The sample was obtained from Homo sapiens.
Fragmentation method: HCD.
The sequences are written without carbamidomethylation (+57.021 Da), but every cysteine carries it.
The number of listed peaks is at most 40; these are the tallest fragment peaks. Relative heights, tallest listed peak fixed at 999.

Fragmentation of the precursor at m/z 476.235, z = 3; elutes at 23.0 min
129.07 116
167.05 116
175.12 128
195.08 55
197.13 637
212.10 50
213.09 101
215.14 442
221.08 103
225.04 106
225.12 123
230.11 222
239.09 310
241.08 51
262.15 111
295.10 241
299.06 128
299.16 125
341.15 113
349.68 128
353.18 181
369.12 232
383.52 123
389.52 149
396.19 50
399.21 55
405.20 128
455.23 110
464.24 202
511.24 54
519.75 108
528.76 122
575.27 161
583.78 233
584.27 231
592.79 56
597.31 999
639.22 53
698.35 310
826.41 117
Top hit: EIQETQTPTHSR (confidence 99%)
Mods: none | Elemental formula: C58H95N19O23 | Explained intensity: 59% | Protein match: MKI67 FHA domain-interacting nucleolar phosphoprotein (NIFK, Q9BYG3) | Species: Homo sapiens | Measured neutral mass: 1425.683 Da
Peak annotations: [(175.12, "y1"), (212.10, "int TQ-H2O"), (215.14, "a2"), (225.12, "b2-H2O"), (230.11, "int TQ"), (262.15, "y2"), (299.16, "y5++"), (349.68, "y6++"), (353.18, "b3-H2O"), (399.21, "y3"), (405.20, "y7-NH3++"), (455.23, "y8-H2O++"), (464.24, "y8++"), (519.75, "y9-H2O++"), (528.76, "y9++"), (583.78, "y10-H2O++"), (584.27, "y10-NH3++"), (592.79, "y10++"), (597.31, "y5"), (698.35, "y6"), (826.41, "y7")]